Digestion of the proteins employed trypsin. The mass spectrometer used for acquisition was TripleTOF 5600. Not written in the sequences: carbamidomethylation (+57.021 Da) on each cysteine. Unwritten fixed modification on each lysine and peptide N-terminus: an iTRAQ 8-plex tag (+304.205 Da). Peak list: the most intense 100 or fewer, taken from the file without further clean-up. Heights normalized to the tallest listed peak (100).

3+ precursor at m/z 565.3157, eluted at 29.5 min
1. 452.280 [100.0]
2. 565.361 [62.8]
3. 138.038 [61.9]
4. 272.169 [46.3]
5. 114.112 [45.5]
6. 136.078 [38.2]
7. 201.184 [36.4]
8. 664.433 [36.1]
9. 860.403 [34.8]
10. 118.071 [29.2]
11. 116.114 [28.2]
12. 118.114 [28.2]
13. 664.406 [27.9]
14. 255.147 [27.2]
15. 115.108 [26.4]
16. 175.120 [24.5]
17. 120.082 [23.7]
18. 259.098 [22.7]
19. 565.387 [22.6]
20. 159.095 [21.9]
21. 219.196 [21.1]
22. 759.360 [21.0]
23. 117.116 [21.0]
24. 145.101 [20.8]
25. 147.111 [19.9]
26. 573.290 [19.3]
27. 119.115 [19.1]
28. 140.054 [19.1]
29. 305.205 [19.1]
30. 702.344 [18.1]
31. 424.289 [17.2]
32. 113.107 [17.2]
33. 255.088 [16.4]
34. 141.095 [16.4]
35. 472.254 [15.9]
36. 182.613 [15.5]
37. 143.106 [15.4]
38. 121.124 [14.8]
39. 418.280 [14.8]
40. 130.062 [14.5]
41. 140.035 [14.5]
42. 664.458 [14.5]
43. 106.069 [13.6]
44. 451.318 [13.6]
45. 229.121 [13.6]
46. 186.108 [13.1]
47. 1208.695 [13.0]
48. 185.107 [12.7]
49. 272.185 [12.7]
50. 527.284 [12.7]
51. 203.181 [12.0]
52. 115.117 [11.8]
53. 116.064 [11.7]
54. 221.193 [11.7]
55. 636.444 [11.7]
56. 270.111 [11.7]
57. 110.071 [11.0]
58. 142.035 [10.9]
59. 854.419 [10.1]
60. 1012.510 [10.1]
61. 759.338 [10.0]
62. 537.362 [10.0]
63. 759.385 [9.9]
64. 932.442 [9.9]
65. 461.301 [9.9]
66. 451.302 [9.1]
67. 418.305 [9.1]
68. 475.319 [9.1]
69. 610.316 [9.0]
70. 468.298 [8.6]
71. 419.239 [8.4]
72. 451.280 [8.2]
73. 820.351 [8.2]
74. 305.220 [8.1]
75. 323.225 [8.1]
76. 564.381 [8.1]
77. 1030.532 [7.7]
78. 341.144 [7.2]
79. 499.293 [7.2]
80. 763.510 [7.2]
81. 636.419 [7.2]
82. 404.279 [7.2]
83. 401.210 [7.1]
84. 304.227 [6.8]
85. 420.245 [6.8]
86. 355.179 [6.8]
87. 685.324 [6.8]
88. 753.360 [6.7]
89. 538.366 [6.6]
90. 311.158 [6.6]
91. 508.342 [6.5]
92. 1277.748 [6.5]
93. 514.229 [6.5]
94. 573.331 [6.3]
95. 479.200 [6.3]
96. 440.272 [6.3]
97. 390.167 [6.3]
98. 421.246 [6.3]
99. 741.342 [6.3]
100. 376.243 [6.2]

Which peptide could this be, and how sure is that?
FLVVATGETAEPR
P(correct): 0.99

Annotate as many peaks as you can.
113.11 tag reporter | 114.11 tag reporter | 115.11 tag reporter | 115.12 tag reporter | 116.11 tag reporter | 117.12 tag reporter | 118.11 tag reporter | 119.12 tag reporter | 175.12 y1 | 255.15 y2-NH3 | 272.17 y2 | 401.21 y3 | 424.29 a1 | 452.28 b1 | 472.25 y4 | 537.36 a2 | 538.37 a2 iso1 | 573.29 y5 | 636.44 a3 | 664.43 b3 | 685.32 y6-NH3 | 702.34 y6 | 741.34 y7-H2O | 759.36 y7 | 763.51 b4 | 860.40 y8 | 1012.51 y10-H2O | 1030.53 y10

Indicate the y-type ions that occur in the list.
y1, y2, y3, y4, y5, y6, y7, y8 and y10.